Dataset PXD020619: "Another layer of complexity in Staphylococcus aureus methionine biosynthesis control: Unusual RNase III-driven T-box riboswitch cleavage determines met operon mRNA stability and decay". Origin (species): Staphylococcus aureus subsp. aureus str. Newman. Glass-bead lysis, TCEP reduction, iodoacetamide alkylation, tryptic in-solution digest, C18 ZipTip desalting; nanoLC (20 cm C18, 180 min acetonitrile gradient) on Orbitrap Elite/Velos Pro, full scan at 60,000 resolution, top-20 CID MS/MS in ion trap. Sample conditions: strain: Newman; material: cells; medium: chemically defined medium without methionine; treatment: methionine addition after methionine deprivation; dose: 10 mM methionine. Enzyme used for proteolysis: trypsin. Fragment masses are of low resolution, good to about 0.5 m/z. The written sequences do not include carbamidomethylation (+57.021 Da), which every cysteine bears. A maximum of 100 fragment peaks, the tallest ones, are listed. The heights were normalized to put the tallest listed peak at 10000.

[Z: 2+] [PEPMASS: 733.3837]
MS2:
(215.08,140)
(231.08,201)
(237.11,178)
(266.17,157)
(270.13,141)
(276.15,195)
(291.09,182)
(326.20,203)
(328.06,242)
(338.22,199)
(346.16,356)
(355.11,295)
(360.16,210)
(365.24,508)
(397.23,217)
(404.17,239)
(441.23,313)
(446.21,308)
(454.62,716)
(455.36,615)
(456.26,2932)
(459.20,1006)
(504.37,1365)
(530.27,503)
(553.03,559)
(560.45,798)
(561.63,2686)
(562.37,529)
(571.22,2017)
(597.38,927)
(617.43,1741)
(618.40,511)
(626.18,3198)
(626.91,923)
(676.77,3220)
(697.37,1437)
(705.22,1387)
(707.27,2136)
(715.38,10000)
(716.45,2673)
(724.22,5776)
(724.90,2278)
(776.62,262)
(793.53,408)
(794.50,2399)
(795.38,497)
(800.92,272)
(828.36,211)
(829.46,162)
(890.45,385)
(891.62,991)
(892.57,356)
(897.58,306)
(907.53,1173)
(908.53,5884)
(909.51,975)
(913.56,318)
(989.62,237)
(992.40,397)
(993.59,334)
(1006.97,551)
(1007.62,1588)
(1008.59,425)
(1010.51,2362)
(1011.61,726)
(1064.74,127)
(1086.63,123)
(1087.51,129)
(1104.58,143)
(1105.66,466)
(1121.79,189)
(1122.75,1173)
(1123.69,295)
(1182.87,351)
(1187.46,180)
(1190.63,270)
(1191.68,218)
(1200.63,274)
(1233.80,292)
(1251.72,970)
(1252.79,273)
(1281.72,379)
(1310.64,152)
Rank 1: LTEDVNSK[Label:13C(6)15N(2)]DTAVR[Label:13C(6)15N(4)], low, 50% or ITEDVNSK[Label:13C(6)15N(2)]DTAVR[Label:13C(6)15N(4)], low, 50%
Measured neutral mass: 1464.753 Da
Peaks accounted for, assuming the first: 266.17 [y2-18]; 326.20 [b3-18]; 355.11 [y3]; 441.23 [b4-18]; 456.26 [y4]; 459.20 [b4]; 504.37 [y9^2+]; 530.27 [a5]; 571.22 [y5]; 617.43 [y11-18^2+]; 626.18 [y11^2+]; 676.77 [y12^2+]; 724.22 [prec-18^2+]; 794.50 [y7]; 795.38 [y7 isotope]; 890.45 [y8-18]; 908.53 [y8]; 909.51 [y8 isotope]; 989.62 [y9-18]; 1007.62 [y9]; 1008.59 [y9 isotope]; 1010.51 [b9]; 1011.61 [b9 isotope]; 1104.58 [y10-18]; 1105.66 [y10-17]; 1122.75 [y10]; 1123.69 [y10 isotope]; 1251.72 [y11]; 1252.79 [y11 isotope]; 1281.72 [b12]